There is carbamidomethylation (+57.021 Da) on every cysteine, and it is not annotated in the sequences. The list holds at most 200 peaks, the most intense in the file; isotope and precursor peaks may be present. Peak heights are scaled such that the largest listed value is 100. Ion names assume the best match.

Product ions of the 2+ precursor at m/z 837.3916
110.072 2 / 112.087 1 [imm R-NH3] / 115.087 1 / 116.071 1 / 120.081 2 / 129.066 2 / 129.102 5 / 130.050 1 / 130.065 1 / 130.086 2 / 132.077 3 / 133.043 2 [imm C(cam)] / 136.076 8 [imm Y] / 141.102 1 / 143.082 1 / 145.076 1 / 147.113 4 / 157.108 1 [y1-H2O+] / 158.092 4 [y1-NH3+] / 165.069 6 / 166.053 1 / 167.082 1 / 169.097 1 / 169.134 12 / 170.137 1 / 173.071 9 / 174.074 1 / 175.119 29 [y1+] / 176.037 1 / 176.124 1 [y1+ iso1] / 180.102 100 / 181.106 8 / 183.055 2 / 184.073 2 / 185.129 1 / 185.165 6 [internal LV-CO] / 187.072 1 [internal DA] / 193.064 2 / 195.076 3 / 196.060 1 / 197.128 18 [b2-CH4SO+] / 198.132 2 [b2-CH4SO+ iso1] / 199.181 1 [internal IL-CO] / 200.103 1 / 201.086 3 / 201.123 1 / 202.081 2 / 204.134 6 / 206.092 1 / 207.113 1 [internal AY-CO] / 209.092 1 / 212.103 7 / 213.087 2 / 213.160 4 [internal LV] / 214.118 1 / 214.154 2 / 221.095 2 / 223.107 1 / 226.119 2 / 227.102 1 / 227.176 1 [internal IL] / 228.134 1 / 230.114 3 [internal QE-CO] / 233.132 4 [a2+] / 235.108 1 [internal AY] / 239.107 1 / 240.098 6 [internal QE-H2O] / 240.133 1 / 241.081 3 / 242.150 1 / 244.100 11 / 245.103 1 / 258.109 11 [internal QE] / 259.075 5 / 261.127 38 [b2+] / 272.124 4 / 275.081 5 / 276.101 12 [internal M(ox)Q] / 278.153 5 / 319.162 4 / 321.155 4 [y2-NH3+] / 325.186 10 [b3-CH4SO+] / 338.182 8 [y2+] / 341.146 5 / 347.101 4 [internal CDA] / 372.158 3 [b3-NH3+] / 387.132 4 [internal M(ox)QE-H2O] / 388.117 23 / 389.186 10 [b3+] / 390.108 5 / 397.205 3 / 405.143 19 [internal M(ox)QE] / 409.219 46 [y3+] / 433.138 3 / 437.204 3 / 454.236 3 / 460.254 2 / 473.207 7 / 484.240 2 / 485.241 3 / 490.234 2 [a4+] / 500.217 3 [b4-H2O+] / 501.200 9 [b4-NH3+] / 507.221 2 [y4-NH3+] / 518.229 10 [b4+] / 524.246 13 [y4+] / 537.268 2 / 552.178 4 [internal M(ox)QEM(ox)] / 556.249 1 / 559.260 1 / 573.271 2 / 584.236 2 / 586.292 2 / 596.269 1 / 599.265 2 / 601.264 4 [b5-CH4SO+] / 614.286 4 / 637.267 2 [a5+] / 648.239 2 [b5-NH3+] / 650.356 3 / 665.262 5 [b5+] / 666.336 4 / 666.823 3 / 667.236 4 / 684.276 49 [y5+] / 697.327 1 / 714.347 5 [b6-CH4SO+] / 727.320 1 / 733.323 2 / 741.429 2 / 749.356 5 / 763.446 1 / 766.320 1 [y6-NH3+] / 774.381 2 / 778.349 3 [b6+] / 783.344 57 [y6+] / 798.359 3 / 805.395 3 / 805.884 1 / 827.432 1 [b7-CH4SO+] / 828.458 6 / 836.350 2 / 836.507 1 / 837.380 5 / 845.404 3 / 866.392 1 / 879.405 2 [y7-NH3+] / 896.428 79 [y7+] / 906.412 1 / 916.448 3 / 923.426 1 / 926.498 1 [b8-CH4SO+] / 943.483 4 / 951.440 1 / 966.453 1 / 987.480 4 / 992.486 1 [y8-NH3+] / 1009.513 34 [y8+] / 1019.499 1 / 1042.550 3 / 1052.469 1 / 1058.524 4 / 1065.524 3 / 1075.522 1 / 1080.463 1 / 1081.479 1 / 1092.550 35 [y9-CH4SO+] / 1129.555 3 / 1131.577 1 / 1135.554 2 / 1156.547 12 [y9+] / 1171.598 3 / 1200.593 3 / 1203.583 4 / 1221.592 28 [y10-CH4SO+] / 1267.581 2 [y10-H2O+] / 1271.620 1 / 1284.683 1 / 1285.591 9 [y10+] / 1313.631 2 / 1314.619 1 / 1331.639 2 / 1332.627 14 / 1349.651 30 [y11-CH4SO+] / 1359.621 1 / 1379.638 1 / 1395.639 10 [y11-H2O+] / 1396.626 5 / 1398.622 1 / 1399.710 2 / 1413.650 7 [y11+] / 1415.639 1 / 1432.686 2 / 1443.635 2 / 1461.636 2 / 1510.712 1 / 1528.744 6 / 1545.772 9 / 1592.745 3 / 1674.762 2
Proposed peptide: LM(ox)QEM(ox)ILVCDAYR - 0.99
PTMs: oxidation on M2 and oxidation on M5; Formula: C70H116N18O23S3; Order not fixed by the main ion series: L1-M2

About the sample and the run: The study's record names Spodoptera frugiperda and Trichoplusia ni. The sample: strain: Sf21; material: cells; extract: tryptic peptides, high pH reversed-phase prefractionated; method: MaxQuant Andromeda peak list, HCD FTMS. The digest was prepared with trypsin. Multiply charged fragments may be listed at their singly charged m/z, since the data were charge-deconvoluted.